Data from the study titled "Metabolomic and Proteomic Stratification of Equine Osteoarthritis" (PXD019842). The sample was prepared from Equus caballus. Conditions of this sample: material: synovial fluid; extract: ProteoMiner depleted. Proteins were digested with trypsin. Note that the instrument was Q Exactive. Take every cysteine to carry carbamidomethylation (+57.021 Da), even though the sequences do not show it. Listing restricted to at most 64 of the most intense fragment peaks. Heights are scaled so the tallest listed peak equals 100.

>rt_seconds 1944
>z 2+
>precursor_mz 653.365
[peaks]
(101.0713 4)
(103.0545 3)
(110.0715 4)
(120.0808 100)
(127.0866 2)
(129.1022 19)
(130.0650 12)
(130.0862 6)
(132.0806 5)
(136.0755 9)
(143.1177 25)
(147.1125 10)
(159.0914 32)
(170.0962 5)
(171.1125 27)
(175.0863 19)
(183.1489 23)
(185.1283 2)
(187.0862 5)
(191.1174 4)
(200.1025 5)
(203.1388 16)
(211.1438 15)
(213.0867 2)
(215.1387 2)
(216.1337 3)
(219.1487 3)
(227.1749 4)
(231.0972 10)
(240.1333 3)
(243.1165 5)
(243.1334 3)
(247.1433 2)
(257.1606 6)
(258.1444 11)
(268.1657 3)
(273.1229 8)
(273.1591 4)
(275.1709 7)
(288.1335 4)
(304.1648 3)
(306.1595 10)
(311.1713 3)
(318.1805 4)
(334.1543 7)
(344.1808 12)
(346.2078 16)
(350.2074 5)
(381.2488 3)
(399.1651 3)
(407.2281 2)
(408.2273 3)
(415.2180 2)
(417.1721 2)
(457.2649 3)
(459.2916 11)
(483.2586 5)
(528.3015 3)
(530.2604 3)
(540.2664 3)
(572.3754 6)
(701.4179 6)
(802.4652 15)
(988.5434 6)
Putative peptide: VAFWTELLAQK - 99%
Formula: C63H96N14O16; Intensity explained: 66%; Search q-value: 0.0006; Protein: Carboxylic ester hydrolase (LOC100050685, A0A9L0SFT5); Protein positions: 530-540; Taxon: Equus caballus; Observed mass: 1304.715 Da; Peptide ends: one end was not made by the enzyme; Stretches of unproven order: V1-A2
Peak annotations:
- 120.0808: Imm-F
- 159.0914: Imm-W
- 171.1125: b2
- 143.1177: a2
- 129.1022: y1-H2O
- 346.2078: y3
- 802.4652: y7
- 344.1808: int(TEL)
- 258.1444: y2-NH3
- 459.2916: y4
- 231.0972: int(TE)
- 306.1595: int(FW-CO)
- 147.1125: y1
- 275.1709: y2
- 334.1543: int(FW)
- 130.0862: y1-NH3
- 572.3754: y5
- 988.5434: y8
- 257.1606: y2-H2O
- 701.4179: y6
- 200.1025: int(AQ)
- 101.0713: Imm-Q
- 227.1749: int(LL)
- 318.1805: b3
- 288.1335: int(WT)
- 530.2604: int(WTEL)
- 457.2649: int(TELL)
- 243.1334: int(EL)
- 215.1387: int(EL-CO)
- 185.1283: int(LA)
- 213.0867: int(TE-H2O)